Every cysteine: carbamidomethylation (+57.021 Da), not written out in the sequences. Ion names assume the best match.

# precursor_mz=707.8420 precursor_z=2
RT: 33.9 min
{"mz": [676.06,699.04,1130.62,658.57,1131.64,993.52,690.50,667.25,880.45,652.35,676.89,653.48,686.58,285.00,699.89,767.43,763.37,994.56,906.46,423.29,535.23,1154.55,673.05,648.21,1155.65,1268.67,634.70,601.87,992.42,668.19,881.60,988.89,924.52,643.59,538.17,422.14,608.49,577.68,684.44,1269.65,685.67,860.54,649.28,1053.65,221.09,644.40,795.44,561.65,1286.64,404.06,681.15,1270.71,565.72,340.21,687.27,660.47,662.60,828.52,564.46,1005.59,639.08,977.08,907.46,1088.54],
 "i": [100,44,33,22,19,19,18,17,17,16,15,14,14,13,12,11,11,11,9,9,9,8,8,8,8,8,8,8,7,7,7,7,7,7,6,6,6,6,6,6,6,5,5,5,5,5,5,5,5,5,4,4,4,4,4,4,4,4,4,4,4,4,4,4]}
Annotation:
* 699.04 = precursor-H2O++
* 1130.62 = y9
* 1131.64 = y9 M+1
* 993.52 = y8
* 880.45 = y7
* 652.35 = y5
* 285.00 = b2
* 767.43 = y6
* 763.37 = b6
* 994.56 = y8 M+1
* 535.23 = b4
* 648.21 = b5
* 1268.67 = b10
* 881.60 = y7 M+1
* 422.14 = b3
* 1269.65 = b10 M+1
Peptide: M(ox)HHLIDTEQFK (high)
Elemental formula: C62H95N17O19S | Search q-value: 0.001 | Source protein: Putative 2-hydroxyacid dehydrogenase SAV2305 (SAV2305, Q99RW8) | Protein's organism: Staphylococcus aureus

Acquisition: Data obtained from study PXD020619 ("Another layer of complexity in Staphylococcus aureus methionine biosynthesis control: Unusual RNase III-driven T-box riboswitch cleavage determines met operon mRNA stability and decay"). Sample organism: Staphylococcus aureus subsp. aureus str. Newman. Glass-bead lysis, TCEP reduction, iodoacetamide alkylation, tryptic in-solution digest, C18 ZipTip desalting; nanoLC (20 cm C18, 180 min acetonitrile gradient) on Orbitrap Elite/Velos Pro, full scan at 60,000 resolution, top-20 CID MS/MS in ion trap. Sample details: strain: Newman; material: cells; medium: chemically defined medium without methionine; treatment: methionine addition after methionine deprivation; dose: 10 mM methionine; time: 60 min after methionine addition; method: Orbitrap Elite, label-free. The digesting enzyme was trypsin. Fragmentation type: CID. MS2 resolution: low (0.5 m/z tolerance).